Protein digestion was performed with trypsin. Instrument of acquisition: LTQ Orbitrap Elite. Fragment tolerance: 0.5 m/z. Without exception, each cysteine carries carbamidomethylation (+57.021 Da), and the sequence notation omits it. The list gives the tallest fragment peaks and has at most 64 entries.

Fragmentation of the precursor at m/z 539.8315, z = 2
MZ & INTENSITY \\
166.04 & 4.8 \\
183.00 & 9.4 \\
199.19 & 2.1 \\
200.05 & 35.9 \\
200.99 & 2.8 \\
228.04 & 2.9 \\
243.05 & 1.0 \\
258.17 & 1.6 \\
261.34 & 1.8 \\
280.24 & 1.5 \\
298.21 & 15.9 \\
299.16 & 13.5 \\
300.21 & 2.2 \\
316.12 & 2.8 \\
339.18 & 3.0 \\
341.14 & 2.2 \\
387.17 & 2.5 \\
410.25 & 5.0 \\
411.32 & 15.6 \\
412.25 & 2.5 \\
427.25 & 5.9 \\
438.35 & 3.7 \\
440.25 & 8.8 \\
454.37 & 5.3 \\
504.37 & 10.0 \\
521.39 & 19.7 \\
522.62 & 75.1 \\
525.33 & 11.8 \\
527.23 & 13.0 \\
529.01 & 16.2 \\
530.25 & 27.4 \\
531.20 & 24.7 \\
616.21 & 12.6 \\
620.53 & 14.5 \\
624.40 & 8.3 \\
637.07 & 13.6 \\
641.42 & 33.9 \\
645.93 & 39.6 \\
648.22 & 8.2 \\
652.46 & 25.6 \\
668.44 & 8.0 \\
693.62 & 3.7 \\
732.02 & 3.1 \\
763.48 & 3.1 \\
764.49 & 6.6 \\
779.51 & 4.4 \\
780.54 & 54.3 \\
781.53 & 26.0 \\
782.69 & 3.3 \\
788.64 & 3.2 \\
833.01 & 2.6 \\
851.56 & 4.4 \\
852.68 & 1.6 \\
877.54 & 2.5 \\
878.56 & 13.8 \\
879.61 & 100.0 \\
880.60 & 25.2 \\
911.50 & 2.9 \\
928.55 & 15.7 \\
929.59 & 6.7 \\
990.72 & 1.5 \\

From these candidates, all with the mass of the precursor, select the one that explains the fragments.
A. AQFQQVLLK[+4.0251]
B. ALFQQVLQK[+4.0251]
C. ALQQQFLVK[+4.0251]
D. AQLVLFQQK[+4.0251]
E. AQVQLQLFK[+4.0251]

Pick E, AQVQLQLFK[+4.0251]. For the b and y ions, the match counts are 6 for A, 2 for B, 2 for C, 7 for D and 12 for E.

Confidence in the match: 99%
Fragment assignments:
- 183.00: b2-NH3
- 200.05: b2
- 280.24: y2-H2O
- 298.21: y2
- 299.16: b3
- 410.25: b4-NH3
- 411.32: y3
- 412.25: y3+i
- 427.25: b4
- 440.25: y7^2
- 504.37: y8^2
- 521.39: y4-H2O
- 652.46: y5
- 668.44: b6
- 764.49: b7-NH3
- 780.54: y6
- 781.53: b7
- 782.69: b7+i
- 879.61: y7
- 880.60: y7+i
- 911.50: b8-NH3
- 928.55: b8
- 929.59: b8+i